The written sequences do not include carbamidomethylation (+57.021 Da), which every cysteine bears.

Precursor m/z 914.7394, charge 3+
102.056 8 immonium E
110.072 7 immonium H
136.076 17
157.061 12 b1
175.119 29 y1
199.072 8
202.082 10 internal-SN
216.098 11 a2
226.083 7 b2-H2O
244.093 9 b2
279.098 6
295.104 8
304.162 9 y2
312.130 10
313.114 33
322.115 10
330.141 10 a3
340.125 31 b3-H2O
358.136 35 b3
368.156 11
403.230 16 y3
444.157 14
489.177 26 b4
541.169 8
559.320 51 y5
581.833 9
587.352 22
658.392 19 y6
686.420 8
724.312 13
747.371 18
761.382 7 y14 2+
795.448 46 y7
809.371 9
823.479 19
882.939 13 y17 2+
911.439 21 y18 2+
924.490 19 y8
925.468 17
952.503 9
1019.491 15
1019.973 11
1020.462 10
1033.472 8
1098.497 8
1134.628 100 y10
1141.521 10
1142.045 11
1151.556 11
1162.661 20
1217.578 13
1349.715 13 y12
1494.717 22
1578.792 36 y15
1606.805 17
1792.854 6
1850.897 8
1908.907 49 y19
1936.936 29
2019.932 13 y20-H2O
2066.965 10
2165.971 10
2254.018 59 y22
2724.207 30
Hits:
1. (+27.99)-QSNMSEESGGEGGDTNPLEHVGVVER (45%)
2. QSNMS(+27.99)EESGGEGGDTNPLEHVGVVER (25%)
3. QSNMSEES(+27.99)GGEGGDTNPLEHVGVVER (15%)
The peaks do not settle the modification site.
Protein: Sodium stibogluconate resistance protein (Tb07.27E10.660, Q57ZF5) | Residues: 168-193 | Taxon: Trypanosoma brucei | Measured neutral mass: 2741.196 Da

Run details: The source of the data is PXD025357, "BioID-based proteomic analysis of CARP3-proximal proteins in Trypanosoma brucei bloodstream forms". Taxon: Trypanosoma brucei. Experimental condition: material: cells; time: bloodstream form. The protein sample was treated with trypsin for digestion. Spectra were acquired on Q Exactive. Note that fragments of known charge are reported as if singly charged.